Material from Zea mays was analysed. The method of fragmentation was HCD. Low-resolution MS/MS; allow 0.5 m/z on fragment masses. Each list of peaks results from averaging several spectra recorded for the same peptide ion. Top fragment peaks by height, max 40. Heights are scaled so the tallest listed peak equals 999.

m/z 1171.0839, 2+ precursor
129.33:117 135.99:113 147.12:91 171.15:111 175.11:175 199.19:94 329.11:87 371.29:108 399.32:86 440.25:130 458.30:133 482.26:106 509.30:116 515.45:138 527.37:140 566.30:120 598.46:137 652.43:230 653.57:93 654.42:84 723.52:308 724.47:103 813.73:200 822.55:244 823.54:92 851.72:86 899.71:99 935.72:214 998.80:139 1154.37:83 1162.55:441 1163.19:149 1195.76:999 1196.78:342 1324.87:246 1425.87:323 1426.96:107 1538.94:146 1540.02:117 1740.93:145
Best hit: C(cam)ANPTGN(deam)SLTEPYIVAHNLLR
Match confidence: 0.95
Close rivals: C(cam)AN(deam)PTGNSLTEPYIVAHNLLR 0.05
The site of the modification is ambiguous.
Modifications: carbamidomethylation on C1 and deamidation on N7; Elemental formula: C101H161N29O33S; Calculated mass: 2340.1532 Da; Backbone bonds with an ion: 14 of 20; Residues the ladder does not order: C1-N3, P4-T5, P12-Y13, N18-L20
Fragment annotation under the best match: 175.11 -> y1; 329.11 -> b3-NH3; 515.45 -> y4; 527.37 -> b5-NH3; 598.46 -> y10(2+); 652.43 -> y5; 653.57 -> y5 isotope; 723.52 -> y6; 724.47 -> y6 isotope; 813.73 -> y14(2+); 822.55 -> y7; 823.54 -> y7 isotope; 899.71 -> y16(2+); 935.72 -> y8; 998.80 -> y18(2+); 1162.55 -> precursor-H2O(2+); 1195.76 -> y10; 1196.78 -> y10 isotope; 1324.87 -> y11; 1425.87 -> y12; 1426.96 -> y12 isotope; 1538.94 -> y13; 1540.02 -> y13 isotope; 1740.93 -> y15